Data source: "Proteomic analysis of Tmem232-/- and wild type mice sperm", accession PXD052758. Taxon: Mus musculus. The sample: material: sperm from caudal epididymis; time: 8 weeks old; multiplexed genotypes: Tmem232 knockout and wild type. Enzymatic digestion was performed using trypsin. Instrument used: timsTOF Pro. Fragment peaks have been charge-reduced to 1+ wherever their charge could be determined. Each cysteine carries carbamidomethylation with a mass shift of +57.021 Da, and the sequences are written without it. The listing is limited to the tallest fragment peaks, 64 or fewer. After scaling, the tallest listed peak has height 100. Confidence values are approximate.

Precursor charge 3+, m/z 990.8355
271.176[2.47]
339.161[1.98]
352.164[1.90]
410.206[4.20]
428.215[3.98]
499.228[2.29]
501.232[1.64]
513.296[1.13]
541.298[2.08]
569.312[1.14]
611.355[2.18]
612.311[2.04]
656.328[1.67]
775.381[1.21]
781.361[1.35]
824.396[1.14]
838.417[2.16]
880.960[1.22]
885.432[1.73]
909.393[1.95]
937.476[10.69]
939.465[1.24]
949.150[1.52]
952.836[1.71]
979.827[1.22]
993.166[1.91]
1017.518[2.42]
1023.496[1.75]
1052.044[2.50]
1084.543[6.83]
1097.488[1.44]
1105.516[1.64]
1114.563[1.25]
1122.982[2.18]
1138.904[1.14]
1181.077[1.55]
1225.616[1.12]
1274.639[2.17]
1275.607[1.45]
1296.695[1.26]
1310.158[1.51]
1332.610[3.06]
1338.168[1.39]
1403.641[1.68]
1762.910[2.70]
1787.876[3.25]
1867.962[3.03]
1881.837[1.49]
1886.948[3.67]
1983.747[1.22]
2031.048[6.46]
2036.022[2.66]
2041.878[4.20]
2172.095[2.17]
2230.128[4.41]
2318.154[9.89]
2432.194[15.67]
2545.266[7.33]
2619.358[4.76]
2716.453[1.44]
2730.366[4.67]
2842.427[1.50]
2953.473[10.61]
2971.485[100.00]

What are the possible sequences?
DHVFIYFTDHGATGILVFPNDDLHVK - 99%

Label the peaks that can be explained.
352.164 (b3), 499.228 (b4), 611.355 (y5), 612.311 (b5), 775.381 (b6), 781.361 (b14^2+), 885.432 (b16-H2O^2+), 937.476 (y8), 1017.518 (b18^2+), 1023.496 (b8), 1084.543 (y9), 1114.563 (b20-NH3^2+), 1296.695 (y11), 1310.158 (y23^2+), 1332.610 (b11), 1403.641 (b12), 1787.876 (b16), 1886.948 (b17), 2031.048 (y19-H2O), 2619.358 (y23)

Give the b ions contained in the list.
b3, b4, b5, b6, b8, b11, b12, b14, b16, b17 and b18.

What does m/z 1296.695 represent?
m/z: 1296.695 | Ion: y11 | Description: the last 11 residues (LVFPNDDLHVK), charge 1+